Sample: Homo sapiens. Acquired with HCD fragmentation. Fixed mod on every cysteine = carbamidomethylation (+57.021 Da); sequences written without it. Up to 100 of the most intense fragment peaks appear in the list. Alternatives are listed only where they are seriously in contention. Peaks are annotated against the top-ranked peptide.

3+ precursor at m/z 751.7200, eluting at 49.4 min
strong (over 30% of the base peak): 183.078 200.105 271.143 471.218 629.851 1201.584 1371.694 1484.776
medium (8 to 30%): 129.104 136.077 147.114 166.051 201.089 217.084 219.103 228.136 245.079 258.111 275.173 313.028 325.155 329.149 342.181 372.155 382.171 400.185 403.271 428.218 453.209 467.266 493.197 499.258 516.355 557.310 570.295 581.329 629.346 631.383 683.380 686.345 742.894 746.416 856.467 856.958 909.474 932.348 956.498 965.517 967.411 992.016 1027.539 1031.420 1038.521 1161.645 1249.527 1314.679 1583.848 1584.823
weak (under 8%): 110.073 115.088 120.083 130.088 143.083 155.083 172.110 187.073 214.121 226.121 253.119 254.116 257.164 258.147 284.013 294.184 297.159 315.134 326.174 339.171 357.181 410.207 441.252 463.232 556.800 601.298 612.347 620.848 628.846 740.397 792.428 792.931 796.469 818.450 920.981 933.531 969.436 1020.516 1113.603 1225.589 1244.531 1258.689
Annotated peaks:
mz,ion
115.088,internal AA-CO
129.104,y1-H2O+
130.088,y1-NH3+
136.077,imm. Y
143.083,internal AA
147.114,y1+
172.110,a2+
183.078,b2-NH3+
187.073,internal EG
200.105,b2+
201.089,internal AE
214.121,internal AAA
228.136,internal GAV
254.116,b3-NH3+
257.164,y2-H2O+
258.111,internal AEG
258.147,y2-NH3+
271.143,b3+
275.173,y2+
325.155,b4-NH3+
329.149,internal AAEG
342.181,b4+
357.181,internal EGAV
403.271,y3+
516.355,y4+
601.298,y9++
631.383,y5+
686.345,y11++
742.894,y12++
746.416,y6+
792.428,y13++
792.931,y13++ isotope
909.474,y7+
920.981,y16++
956.498,y17++
992.016,y18++
1020.516,y8-H2O+
1027.539,y19++
1038.521,y8+
1201.584,y9+
1314.679,y10+
1371.694,y11+
1484.776,y12+
1583.848,y13+
Best candidate: AQAAAEGAVLGLYEYDDLKQK
Est. probability: 99%
Chemical formula: C100H157N25O34
Intensity explained: 54%
Backbone bonds with an ion: 17 of 20
Protein match: Cytosol aminopeptidase (LAP3, P28838)
Residues: 148-168
Protein's organism: Homo sapiens
Precursor neutral mass: 2252.138 Da
Stretches of unproven order: A1-Q2, E6-A8